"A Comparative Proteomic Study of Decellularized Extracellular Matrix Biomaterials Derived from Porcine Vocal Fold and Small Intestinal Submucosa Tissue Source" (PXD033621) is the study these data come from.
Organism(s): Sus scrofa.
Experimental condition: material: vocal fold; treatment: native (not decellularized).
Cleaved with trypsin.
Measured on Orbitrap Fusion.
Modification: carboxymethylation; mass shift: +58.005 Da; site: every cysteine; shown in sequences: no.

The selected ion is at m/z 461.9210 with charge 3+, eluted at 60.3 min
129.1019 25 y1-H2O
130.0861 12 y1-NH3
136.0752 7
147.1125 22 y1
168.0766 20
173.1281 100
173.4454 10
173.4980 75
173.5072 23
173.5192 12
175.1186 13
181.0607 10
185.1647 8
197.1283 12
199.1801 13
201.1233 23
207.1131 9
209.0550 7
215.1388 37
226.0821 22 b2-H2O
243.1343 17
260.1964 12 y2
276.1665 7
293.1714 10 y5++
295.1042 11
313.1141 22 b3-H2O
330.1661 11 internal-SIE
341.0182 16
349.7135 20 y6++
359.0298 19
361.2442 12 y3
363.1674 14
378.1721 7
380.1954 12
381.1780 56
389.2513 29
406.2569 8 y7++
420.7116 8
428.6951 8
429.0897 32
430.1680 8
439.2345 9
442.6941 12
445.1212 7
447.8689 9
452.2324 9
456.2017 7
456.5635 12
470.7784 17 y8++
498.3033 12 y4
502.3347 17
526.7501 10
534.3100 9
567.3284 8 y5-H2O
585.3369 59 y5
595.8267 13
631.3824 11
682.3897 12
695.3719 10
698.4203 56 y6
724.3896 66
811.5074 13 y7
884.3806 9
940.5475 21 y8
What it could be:
  ENSIEILSHTIK, 0.99
Calculated mass: 1382.7405 Da
Explained intensity: 30%
Measured neutral mass: 1382.741 Da